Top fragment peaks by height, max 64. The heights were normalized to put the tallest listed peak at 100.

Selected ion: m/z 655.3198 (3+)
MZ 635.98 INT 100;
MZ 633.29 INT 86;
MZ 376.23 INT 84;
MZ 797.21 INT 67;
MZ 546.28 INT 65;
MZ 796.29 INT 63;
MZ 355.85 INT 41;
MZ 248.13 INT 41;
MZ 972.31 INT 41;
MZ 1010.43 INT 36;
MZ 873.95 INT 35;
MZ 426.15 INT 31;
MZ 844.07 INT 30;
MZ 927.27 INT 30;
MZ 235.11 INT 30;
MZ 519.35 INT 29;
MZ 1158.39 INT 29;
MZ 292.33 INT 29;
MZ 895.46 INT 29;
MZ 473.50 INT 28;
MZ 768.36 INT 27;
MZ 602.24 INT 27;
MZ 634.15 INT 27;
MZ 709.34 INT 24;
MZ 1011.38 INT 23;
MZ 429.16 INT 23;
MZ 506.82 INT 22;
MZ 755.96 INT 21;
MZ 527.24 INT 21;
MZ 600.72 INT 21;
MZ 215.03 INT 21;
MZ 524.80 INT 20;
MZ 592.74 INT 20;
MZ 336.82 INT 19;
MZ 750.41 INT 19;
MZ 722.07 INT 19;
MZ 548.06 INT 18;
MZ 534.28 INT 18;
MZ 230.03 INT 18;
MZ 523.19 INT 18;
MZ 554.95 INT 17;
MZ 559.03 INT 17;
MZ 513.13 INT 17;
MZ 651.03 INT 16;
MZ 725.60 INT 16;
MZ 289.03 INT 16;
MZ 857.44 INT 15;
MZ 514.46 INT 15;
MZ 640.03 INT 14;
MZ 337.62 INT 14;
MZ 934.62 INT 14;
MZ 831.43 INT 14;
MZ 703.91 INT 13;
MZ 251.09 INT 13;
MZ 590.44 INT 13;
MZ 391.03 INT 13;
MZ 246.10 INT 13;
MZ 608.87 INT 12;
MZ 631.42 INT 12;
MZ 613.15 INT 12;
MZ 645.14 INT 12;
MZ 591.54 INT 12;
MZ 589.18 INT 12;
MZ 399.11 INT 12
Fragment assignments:
ion	m/z
y1 +K[TMT6plex]	376.23
b3 +[TMT6plex]-STT	519.35
b4 +N	633.29
b5 +Y	796.29
b6 +V	895.46
b7 +D	1010.43
y3-H3PO4	546.28
y4-H3PO4	709.34
a5	768.36
b4 13C	634.15
b7 13C	1011.38
Match: [TMT6plex]-STTNYVDFYS[Phospho]TK[TMT6plex], 0.50; [TMT6plex]-STTNYVDFYST[Phospho]K[TMT6plex], 0.50
These differ only in where the modification sits.
From protein: Plakophilin-4 (PKP4, Q99569)
Protein's organism: Homo sapiens
Neutral mass: 1962.938 Da

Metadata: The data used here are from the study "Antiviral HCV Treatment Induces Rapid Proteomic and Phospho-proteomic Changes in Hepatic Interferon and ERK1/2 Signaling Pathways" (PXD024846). Origin (species): Homo sapiens. Sample details: material: liver biopsy; clinical group: chronic hepatitis C virus infection; treatment: before and after direct-acting antiviral therapy mixed in TMT plex. Spectrometer: Orbitrap Fusion. Fragment masses are of low resolution, good to about 0.5 m/z.